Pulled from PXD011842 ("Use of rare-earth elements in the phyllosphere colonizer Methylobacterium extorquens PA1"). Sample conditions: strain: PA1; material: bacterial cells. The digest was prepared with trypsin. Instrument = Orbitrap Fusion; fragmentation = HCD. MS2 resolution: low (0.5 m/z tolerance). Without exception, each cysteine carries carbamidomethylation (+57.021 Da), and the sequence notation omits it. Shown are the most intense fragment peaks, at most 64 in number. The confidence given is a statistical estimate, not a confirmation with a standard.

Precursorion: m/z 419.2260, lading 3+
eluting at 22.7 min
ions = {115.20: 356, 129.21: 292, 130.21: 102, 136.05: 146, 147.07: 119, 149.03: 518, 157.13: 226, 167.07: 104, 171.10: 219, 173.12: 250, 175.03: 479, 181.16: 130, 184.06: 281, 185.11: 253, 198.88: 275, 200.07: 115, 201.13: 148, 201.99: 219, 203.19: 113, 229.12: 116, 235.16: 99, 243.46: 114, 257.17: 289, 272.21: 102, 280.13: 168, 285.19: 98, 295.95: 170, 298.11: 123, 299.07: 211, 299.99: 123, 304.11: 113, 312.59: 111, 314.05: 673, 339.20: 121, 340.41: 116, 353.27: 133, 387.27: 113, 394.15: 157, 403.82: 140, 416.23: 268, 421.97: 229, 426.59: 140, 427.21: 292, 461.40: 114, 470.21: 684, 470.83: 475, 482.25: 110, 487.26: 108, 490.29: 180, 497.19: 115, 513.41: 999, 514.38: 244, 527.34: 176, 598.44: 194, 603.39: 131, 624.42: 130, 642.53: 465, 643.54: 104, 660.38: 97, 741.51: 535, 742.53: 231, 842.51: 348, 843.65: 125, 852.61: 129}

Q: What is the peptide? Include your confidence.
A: GGSDPTVEPLKR (99%)

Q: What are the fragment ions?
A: 115.20 b_2, 157.13 y_1-H2O, 175.03 y_1, 184.06 b_3-H2O, 201.99 b_3, 285.19 y_2-H2O, 314.05 y_8+++, 416.23 y_3, 421.97 y_7++, 470.21 y_8++, 513.41 y_4, 514.38 y_4 isotope, 624.42 y_5-H2O, 642.53 y_5, 643.54 y_5 isotope, 741.51 y_6, 742.53 y_6 isotope, 842.51 y_7, 843.65 y_7 isotope